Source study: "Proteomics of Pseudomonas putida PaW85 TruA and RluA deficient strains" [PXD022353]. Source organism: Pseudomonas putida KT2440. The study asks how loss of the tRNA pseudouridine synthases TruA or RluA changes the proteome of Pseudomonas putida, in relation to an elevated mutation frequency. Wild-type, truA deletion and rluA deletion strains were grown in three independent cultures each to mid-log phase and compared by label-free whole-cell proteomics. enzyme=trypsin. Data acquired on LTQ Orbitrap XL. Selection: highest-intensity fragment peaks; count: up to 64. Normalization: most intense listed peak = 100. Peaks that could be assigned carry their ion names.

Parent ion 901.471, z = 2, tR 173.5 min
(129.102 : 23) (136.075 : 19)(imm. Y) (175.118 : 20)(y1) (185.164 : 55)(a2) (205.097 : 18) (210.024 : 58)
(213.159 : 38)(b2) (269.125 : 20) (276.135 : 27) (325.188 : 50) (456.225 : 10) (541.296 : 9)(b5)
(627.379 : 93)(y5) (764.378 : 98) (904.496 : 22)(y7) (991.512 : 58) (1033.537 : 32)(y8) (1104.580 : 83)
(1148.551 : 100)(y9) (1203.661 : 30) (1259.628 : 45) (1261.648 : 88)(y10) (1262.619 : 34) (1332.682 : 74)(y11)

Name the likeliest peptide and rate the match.
* VLEQALDENYPLLER - 99%

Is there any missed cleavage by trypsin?
No.